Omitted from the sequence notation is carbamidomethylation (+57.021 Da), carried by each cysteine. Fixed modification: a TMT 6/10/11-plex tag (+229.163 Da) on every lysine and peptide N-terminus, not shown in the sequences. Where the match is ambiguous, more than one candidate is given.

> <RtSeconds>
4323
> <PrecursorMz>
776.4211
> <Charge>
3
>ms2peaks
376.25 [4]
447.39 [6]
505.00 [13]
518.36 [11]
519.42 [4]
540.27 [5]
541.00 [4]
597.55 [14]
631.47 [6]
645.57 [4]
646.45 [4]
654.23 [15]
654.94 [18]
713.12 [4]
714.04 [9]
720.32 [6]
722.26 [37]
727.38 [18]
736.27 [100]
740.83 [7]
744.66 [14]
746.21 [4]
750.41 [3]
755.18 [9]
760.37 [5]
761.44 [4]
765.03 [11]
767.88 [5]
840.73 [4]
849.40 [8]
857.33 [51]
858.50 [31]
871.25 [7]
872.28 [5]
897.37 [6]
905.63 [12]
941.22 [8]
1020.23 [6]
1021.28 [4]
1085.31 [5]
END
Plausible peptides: {"DIQVGEHANNYPEIAAK": "very strong"}
Theoretical neutral mass: 2326.2323 Da
Mass error: +3.9 ppm
Cleavages seen: 10 of 16
Protein match: Transmembrane emp24 domain-containing protein 4 (TMED4, Q7Z7H5)
Residues: 134-150
Assignments: [(376.25, "y(1)"), (447.39, "y(2)"), (505.00, "b(7)++"), (518.36, "y(3)"), (519.42, "y(3) iso1"), (540.27, "b(8)++"), (597.55, "b(9)++"), (631.47, "y(4)"), (654.23, "b(10)++"), (736.27, "b(11)++"), (760.37, "y(5)"), (857.33, "y(6)"), (858.50, "y(6) iso1"), (905.63, "b(14)++"), (941.22, "b(15)++")]

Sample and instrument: Organism(s): Homo sapiens. Sample details: run type: fraction series; material: hiPSC-derived pancreatic endocrine cells and adult pancreatic islets (mixed in TMT pool); extract: basic pH reversed-phase peptide fraction. Digest: trypsin. Instrument: Orbitrap Fusion (fragmentation by CID). Fragment m/z values are accurate only to about 0.5.